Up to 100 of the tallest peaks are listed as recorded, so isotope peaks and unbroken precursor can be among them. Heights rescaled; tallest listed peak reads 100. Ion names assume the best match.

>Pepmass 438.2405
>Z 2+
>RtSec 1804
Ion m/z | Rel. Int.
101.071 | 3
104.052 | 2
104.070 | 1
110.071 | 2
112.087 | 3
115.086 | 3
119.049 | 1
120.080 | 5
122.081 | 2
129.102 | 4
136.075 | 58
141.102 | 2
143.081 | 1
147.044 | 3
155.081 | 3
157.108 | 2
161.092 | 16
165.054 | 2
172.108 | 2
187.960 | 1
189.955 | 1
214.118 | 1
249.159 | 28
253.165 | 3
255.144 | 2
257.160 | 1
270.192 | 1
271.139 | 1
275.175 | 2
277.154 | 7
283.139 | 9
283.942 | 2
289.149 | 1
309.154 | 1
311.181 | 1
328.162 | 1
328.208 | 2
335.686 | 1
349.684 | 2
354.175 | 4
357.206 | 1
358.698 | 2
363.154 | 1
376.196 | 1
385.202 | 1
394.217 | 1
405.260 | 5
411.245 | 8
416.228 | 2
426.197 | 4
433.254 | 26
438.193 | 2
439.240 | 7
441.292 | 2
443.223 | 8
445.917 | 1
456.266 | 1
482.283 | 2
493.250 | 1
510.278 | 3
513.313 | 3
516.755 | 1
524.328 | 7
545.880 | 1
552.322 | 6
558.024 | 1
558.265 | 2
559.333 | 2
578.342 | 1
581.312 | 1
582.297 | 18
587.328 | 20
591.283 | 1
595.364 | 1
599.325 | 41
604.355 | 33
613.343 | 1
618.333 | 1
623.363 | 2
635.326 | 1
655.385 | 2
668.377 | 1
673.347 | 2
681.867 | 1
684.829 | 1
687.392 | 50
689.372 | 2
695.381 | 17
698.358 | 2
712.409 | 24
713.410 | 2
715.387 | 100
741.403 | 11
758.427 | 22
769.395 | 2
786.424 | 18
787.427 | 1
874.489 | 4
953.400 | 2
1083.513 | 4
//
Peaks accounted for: 101.071 imm Q; 112.087 imm R-17; 136.075 imm Y; 143.081 y2-18; 155.081 int. PG; 161.092 y2; 249.159 a2; 270.192 int. LR; 271.139 y3-18; 277.154 b2; 283.139 int. PGQ; 289.149 y3; 311.181 int. RPG; 328.162 y4-18; 349.684 b6-17^2; 354.175 int. PGQA; 385.202 b7-17^2; 405.260 a3; 416.228 b3-17; 426.197 y5-17; 433.254 b3; 439.240 int. RPGQ; 443.223 y5; 559.333 a5; 582.297 y6-17; 587.328 b5; 599.325 y6; 687.392 a6; 695.381 y7-17; 698.358 b6-17; 712.409 y7; 713.410 y7 M+1; 715.387 b6; 758.427 a7; 769.395 b7-17; 786.424 b7; 787.427 b7 M+1
Leading candidate: YLRPGQAA
ID confidence: 0.99
Chemical formula: C39H62N12O11; Intensity explained: 75%; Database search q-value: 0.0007; From protein: Integrin beta-2 (ITGB2, P05107); Observed mass: 874.466 Da; Order not shown by the fragments: P4-G5

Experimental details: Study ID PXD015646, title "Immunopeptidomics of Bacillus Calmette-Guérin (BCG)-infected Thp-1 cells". PMA-differentiated THP-1 cells infected with BCG-GFP; lysis, immunoprecipitation with W6/32 (HLA class I), acid elution, RP-HPLC cleanup into two pooled fractions (odd/even); nanoLC-MS/MS on Orbitrap Fusion Lumos, HCD, searched with no enzyme specificity. Sample conditions: organism: Homo sapiens infected with Mycobacterium bovis BCG; strain: THP-1; material: macrophage-like cells (PMA-differentiated); treatment: infection with BCG-GFP; extract: HLA class I-bound peptides (W6/32 immunoprecipitation); fraction: pooled odd HPLC fractions. Was there a digestion step? No, the peptides were measured without protease treatment. Tandem mass spectra were obtained on Orbitrap Fusion Lumos.